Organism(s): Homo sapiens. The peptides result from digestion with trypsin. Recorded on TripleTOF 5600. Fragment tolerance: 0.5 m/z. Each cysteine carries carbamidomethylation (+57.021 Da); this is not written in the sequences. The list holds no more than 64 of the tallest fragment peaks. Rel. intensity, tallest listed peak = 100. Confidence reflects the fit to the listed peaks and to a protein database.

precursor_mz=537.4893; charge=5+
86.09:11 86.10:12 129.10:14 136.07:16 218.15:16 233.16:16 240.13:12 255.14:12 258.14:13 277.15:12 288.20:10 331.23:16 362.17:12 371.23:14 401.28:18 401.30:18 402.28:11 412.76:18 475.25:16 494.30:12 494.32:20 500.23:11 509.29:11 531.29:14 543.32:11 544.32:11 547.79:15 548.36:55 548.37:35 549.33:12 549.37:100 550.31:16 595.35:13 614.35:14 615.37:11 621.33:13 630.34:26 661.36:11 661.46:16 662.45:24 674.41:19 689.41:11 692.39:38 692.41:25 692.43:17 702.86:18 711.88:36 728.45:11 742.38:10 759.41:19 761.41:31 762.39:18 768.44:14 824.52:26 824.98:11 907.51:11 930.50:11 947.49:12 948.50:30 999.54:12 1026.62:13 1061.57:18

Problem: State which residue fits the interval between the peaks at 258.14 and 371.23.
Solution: The gap amounts to 113.09; the matching residue is leucine or isoleucine (L/I) at residue mass 113.08.

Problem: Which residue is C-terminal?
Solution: Lysine (K)

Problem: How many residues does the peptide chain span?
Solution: The peptide is 22 residues long.

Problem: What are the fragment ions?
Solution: 218.15 y(2), 331.23 y(3), 494.32 y(4), 595.35 y(5), 692.39 y(6), 907.51 y(8), 258.14 b(2), 371.23 b(3), 999.54 b(8), 630.34 b(10)^2, 711.88 b(11)^2, 768.44 b(12)^2, 824.98 b(13)^2, 129.10 y(1)-H2O, 674.41 y(6)-H2O, 240.13 b(2)-H2O, 702.86 b(11)-H2O^2, 759.41 b(12)-H2O^2, 930.50 b(15)-H2O^2, 543.32 a(5), 500.23 b(4) or b(8)^2, 86.10 L/I immonium, 136.07 Y immonium

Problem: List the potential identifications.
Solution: EKLEAYQHLFYLLQTNPTYLAK
Confidence in the match: 90%

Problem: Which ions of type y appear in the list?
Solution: y2, y3, y4, y5, y6 and y8.

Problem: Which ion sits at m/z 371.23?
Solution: m/z 371.23 corresponds to b(3), i.e. the first 3 residues (EKL), charge 1+.

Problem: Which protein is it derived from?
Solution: Ras GTPase-activating-like protein IQGAP1 (IQGAP1, P46940), residues 967 to 988.